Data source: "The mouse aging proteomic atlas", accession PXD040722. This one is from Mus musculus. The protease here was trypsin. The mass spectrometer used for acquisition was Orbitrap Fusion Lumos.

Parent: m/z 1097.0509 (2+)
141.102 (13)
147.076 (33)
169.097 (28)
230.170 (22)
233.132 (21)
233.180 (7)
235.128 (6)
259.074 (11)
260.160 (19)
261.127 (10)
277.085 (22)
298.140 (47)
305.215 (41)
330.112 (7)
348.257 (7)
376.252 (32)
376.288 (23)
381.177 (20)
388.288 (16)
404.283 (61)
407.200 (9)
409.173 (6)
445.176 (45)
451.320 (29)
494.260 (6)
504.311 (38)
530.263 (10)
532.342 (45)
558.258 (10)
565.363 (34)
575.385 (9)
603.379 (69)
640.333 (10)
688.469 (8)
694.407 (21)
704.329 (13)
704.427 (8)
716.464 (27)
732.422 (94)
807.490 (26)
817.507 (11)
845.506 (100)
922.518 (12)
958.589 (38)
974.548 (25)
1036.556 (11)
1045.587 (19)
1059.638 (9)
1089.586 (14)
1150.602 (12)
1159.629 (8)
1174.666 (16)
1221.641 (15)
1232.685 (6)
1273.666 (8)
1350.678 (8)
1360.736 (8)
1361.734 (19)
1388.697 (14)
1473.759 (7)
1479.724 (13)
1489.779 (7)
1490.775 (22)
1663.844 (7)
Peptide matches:
1. [+304.2071]-AQVEIITDGEEPAEM[+15.9949]IQ (confidence 98%)
Modifications: a TMTpro tag on the N-terminus and oxidation on M15
Formula: C87[13C]7H154N20[15N]2O35S
Bonds covered: 13 of 16
Species: Mus musculus
Measured neutral mass: 2192.087 Da
Residues whose order the peaks leave open: G9-E10, P12-E14
Fragment matches: y1 at 147.076, y2 at 260.160, int(EPA) at 298.140, intact tag at 305.215, a1 at 348.257, b1 at 376.252, y3 at 407.200, int(PAEM[+15.9949]) at 445.176, b2 at 504.311, int(PAEM[+15.9949]I) at 558.258, a3 at 575.385, b3 at 603.379, y6-CH4SO at 640.333, y6 at 704.329, a4 at 704.427, b4 at 732.422, a5 at 817.507, b5 at 845.506, b6 at 958.589, b7 at 1059.638, b8 at 1174.666, b10 at 1360.736, b11 at 1489.779